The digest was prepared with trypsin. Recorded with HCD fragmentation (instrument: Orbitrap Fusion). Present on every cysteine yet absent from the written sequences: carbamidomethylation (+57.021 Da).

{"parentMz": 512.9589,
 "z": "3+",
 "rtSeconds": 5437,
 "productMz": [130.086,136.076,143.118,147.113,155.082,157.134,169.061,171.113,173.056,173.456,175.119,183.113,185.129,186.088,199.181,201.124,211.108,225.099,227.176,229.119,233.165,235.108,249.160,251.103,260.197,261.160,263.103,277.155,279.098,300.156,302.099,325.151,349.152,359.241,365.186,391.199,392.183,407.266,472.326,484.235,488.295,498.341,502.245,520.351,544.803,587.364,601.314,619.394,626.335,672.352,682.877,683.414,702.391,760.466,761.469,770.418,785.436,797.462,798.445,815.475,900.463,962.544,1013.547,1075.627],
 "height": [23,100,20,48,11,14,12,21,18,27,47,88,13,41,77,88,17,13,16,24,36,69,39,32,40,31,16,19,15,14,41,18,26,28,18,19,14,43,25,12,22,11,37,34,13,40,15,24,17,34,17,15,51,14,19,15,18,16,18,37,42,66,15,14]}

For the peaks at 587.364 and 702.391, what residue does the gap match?
The interval measures 115.027 and matches aspartate (D), residue mass 115.027.

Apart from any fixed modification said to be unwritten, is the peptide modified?
No.

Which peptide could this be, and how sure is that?
  IGQYIFLDVANKR | 0.99

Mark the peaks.
Imm-Y at 136.076; y8 at 962.544; y6 at 702.391; y1 at 175.119; y5 at 587.364; y7 at 815.475; int GQY at 349.152; y4 at 488.295; b2 at 171.113; a2 at 143.118; y7-NH3 at 798.445; y7-H2O at 797.462; y9 at 1075.627

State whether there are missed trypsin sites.
The sequence shows 1: after K12.

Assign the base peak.
At m/z 136.076: Imm-Y, corresponding to the immonium ion of tyrosine.

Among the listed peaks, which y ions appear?
y1, y4, y5, y6, y7, y8 and y9.

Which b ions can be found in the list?
b2.